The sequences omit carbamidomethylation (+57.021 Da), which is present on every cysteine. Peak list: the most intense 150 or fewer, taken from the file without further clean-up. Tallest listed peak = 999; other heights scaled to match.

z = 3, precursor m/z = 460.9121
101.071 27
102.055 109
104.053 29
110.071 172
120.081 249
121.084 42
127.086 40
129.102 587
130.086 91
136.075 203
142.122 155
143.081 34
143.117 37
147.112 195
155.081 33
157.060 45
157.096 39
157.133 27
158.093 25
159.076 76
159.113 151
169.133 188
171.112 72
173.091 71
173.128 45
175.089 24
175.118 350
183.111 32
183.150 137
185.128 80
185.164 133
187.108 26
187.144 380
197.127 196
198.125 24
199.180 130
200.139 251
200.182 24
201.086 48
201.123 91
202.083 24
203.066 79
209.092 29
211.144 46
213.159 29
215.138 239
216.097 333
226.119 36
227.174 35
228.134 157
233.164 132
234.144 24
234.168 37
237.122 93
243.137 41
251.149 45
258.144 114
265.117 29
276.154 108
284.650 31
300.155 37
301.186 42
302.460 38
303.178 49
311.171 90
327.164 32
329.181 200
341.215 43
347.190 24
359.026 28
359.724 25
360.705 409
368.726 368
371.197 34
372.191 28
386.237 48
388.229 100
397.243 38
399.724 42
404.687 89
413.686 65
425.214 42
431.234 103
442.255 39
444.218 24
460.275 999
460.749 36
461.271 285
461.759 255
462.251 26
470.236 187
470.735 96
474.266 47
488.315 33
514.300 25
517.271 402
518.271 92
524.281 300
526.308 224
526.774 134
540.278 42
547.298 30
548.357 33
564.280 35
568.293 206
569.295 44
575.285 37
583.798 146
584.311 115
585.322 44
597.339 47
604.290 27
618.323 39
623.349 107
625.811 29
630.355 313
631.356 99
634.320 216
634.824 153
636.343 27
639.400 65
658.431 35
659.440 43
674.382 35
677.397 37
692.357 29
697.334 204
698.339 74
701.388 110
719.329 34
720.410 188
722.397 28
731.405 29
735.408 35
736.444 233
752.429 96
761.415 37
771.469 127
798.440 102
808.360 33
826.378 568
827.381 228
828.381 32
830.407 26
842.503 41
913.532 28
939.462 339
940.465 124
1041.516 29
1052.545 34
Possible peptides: {"ITNLIEEHQQR": "99%"}
Calculated mass: 1379.7157 Da
Backbone bonds with an ion: 10 of 10
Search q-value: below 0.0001
Precursor neutral mass: 1379.714 Da
Annotated peaks:
- y1, 175.118
- y2, 303.178
- y3, 431.234
- y4, 568.293
- y4++, 284.650
- y5, 697.334
- y6, 826.378
- y7, 939.462
- y7++, 470.236
- y8, 1052.545
- y8++, 526.774
- y9++, 583.798
- y10++, 634.320
- b2, 215.138
- b3, 329.181
- y1-NH3, 158.093
- y6-H2O, 808.360
- y6-H2O++, 404.687
- y9-NH3++, 575.285
- y10-NH3++, 625.811
- b2-H2O, 197.127
- b3-H2O, 311.171
- a2, 187.144
- a3, 301.186
- internal-NLI, 341.215
- imm. Q, 101.071
- imm. E, 102.055
- imm. H, 110.071
- y7++ M+1, 470.735
- y4 M+1, 569.295
- y10++ M+1, 634.824
- y5 M+1, 698.339
- y6 M+1, 827.381
- y6 M+2, 828.381
- y7 M+1, 940.465

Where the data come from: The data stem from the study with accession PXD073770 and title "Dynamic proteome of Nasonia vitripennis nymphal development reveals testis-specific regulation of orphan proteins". This sample is of Nasonia vitripennis origin. Protease: trypsin. Measured on Q Exactive HF.